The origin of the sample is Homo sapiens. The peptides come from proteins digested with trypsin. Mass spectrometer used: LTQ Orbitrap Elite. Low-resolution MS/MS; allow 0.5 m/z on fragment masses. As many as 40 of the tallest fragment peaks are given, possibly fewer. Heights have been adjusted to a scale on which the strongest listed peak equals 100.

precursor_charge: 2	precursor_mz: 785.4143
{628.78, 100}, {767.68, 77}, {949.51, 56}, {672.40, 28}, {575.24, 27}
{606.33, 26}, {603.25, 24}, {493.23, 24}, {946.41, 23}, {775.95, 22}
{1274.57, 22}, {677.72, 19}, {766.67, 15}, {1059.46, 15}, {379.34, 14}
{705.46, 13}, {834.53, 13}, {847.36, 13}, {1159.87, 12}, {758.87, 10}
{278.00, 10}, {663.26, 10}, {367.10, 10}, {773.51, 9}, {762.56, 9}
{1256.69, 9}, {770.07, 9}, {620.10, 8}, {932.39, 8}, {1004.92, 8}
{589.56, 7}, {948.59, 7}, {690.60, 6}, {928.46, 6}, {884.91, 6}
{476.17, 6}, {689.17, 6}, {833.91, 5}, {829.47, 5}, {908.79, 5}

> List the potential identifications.
EPSPPIDEVINTPR(+6)
Estimated probability: 99%
Lower-ranked matches: none

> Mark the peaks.
| m/z | ion |
|---|---|
| 628.78 | y11++ |
| 949.51 | y8 |
| 672.40 | y12++ |
| 606.33 | y5 |
| 603.25 | b6-H2O |
| 493.23 | y4 |
| 946.41 | b9-H2O |
| 1274.57 | b12-H2O |
| 1059.46 | b10-H2O |
| 379.34 | y3 |
| 705.46 | y6 |
| 834.53 | y7 |
| 847.36 | b8-H2O |
| 1159.87 | y10 |
| 278.00 | y2 |
| 1256.69 | y11 |
| 620.10 | y11-H2O++ |
| 932.39 | y8-NH3 |
| 476.17 | y4-NH3 |

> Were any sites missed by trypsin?
It has none.